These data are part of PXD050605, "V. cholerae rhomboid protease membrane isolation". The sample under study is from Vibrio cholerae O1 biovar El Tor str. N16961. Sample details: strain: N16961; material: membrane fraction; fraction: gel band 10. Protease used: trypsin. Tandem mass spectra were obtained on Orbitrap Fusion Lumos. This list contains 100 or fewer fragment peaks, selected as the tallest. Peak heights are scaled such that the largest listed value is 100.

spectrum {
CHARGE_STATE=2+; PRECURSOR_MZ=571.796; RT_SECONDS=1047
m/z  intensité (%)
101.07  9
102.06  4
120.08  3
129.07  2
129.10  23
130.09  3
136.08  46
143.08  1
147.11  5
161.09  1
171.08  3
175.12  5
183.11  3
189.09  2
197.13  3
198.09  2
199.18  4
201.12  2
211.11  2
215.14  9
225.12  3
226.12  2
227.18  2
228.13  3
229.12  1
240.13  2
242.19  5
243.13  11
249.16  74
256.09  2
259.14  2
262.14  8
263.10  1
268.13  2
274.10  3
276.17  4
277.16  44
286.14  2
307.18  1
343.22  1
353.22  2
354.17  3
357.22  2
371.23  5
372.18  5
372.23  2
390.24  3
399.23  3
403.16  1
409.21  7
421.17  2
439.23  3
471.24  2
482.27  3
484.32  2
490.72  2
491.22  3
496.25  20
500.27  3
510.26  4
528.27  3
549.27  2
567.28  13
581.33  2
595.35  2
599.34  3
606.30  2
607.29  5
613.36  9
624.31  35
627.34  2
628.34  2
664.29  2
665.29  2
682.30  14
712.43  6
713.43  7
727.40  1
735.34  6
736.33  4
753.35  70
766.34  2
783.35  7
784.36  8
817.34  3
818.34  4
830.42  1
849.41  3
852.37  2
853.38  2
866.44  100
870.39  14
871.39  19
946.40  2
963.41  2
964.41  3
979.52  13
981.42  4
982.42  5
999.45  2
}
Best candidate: YLIEQGYTR - tentative or YLLEQGYTR - tentative
I/L variants: identical fragment masses.
Observed mass: 1141.577 Da
Annotated peaks, assuming the first:
  866.44 y7
  249.16 a2
  753.35 y6
  136.08 immonium Y
  277.16 b2
  624.31 y5
  496.25 y4
  979.52 y8
  243.13 IE internal
  215.14 IE-CO internal
  101.07 immonium Q
  735.34 y6-H2O
  607.29 y5-NH3
  175.12 y1
  199.18 LI-CO internal
  736.33 y6-NH3
  102.06 immonium E
  276.17 y2
  849.41 b7-H2O
  390.24 b3
  225.12 IE-H2O internal
  439.23 y3
  372.23 b3-H2O
  606.30 y5-H2O
  227.18 LI internal
Probably co-isolated: LKELEVQSTDGTFDK (3+), giving y1 147.11, b2 242.19, y2 262.14, y3 409.21, y4 510.26, y5 567.28, b5 613.36, y6 682.30, b6 712.43, y7 783.35, y8 870.39